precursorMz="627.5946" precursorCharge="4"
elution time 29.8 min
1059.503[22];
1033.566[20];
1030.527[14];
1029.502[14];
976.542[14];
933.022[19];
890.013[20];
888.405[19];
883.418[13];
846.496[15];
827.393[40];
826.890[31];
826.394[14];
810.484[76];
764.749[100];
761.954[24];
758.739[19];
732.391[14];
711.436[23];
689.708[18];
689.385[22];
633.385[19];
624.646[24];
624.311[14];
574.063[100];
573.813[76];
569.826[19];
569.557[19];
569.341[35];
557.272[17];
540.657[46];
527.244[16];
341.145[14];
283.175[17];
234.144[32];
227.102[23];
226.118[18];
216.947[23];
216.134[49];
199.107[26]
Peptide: SKPENSSSAPTGVKPVRPGAAAALSK
Confidence: 0.90
Molecular formula: C107H183N33O36
Monoisotopic mass: 2506.3503 Da
Mass error: -0.4 ppm
Explained intensity: 69%
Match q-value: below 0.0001
Protein: Cytospin-A (Specc1l, Q2KN98)
Position in protein: 26-51
Taxon: Mus musculus
Observed mass: 2506.349 Da
Order taken from the database: S1-K2, S7-A9, G12-V13, P15-L24, S25-K26
Interpreted peaks: 574.06 y24⁴⁺ M+1, 764.75 y24³⁺, 810.48 y17²⁺, 573.81 y24⁴⁺, 216.13 b2, 540.66 y17³⁺, 569.34 y12²⁺, 234.14 y2, 199.11 b2-NH3, 761.95 y16²⁺, 227.10 internal-PE, 711.44 y15²⁺, 689.39 y22³⁺, 1033.57 y22²⁺, 633.39 y13²⁺, 933.02 y20²⁺, 758.74 b24³⁺, 888.41 b9, 226.12 internal-PGA, 732.39 y23³⁺, 976.54 y21²⁺, 341.15 internal-PEN

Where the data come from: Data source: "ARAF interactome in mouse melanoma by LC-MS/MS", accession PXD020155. Source species: Mus musculus. Peptides were produced with trypsin as the protease. Acquired on Q Exactive HF-X with HCD.